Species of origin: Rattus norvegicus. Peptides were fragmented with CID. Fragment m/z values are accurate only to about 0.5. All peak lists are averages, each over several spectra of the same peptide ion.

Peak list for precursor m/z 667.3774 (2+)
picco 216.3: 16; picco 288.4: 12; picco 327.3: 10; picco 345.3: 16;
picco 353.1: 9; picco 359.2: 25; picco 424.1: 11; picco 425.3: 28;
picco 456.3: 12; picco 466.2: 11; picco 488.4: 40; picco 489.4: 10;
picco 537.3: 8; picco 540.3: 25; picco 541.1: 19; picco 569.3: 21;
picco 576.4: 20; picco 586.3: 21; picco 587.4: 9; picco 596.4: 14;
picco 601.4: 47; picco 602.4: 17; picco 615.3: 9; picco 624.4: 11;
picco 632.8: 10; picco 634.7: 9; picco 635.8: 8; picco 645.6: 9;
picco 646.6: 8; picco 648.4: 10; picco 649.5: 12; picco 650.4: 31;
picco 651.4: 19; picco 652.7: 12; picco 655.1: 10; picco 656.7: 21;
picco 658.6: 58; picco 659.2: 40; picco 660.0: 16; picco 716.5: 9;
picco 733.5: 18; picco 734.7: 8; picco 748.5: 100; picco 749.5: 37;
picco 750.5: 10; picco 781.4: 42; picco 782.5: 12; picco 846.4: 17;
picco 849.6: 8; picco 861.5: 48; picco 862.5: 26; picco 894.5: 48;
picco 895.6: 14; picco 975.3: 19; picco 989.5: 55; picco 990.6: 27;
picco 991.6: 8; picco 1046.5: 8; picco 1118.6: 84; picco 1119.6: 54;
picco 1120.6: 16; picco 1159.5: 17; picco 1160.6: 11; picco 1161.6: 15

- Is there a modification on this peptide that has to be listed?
  Modifications to report: none.

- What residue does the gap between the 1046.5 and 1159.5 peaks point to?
  The match is leucine or isoleucine (L/I): gap 113.0, residue mass 113.1.

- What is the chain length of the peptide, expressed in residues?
  Its length is 11 residues.

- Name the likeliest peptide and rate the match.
  SKEQLFLEAIR [near certain, 99%]

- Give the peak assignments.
  y2+ +IR at 288.4, y3+ +A at 359.2, y4+ +E at 488.4, y5+ +L at 601.4, y6+ +F at 748.5, y7+ +L at 861.5, y8+ +Q at 989.5, y9+ +E at 1118.6, b2+ +SK at 216.3, b3+ +E at 345.3, b5+ +QL at 586.3, b6+ +F at 733.5, b7+ +L at 846.4, b8+ +E at 975.3, b9+ +A at 1046.5, b10+ +I at 1159.5, b4-NH3+ at 456.3, b5-NH3+ at 569.3, p-H2O++ at 658.6, p-NH3++ at 659.2, y4+ isotope at 489.4, b5+ isotope at 587.4, y5+ isotope at 602.4, y6+ isotope at 749.5, y7+ isotope at 862.5, y8+ isotope at 990.6, y9+ isotope at 1119.6, b10+ isotope at 1160.6

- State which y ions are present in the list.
  y2, y3, y4, y5, y6, y7, y8 and y9.

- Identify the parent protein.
  IgG receptor FcRn large subunit p51 (Fcgrt, P13599), residues 92 to 102.

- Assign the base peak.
  m/z 748.5 is labelled y6+, which refers to the last 6 residues (FLEAIR), charge 1+.

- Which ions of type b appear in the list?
  b2, b3, b5, b6, b7, b8, b9 and b10.